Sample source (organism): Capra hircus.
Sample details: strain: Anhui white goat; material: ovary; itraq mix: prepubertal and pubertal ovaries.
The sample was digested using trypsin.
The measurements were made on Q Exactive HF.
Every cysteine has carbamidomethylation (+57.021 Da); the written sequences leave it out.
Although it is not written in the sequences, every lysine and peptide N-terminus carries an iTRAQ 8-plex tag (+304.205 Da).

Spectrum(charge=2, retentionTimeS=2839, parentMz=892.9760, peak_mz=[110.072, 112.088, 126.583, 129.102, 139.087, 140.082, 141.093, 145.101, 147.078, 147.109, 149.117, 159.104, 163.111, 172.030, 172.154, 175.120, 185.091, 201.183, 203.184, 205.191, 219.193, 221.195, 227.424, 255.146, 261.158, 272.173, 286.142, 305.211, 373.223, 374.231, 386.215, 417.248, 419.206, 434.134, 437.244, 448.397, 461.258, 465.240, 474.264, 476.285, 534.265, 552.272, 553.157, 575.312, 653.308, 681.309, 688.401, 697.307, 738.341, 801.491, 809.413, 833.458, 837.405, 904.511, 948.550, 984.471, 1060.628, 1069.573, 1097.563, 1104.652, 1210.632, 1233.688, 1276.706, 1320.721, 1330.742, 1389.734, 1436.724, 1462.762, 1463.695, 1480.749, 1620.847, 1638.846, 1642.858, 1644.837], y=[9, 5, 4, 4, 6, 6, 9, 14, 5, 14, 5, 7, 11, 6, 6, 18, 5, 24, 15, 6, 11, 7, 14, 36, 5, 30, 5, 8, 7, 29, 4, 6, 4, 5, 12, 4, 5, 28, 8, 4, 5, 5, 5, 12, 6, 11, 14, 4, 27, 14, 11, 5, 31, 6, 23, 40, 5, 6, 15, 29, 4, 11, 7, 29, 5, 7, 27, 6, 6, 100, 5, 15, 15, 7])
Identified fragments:
112.088,imm(R-17)
175.120,y1
255.146,y2-17
261.158,internal FL
272.173,y2
286.142,internal EGV
305.211,tag ion
373.223,y3
417.248,internal GVFL
437.244,a1
465.240,b1
474.264,y4
534.265,b2-18
552.272,b2
575.312,y5
681.309,b3
688.401,y6
738.341,b4
801.491,y7
809.413,a5
837.405,b5
948.550,y8
984.471,b6
1069.573,a7
1097.563,b7
1104.652,y10
1210.632,b8
1233.688,y11
1320.721,y12
ID: CSEGVFLLTTTPR 0.99
Error: -4.0 ppm
Explained intensity: 49%
Order not shown by the fragments: none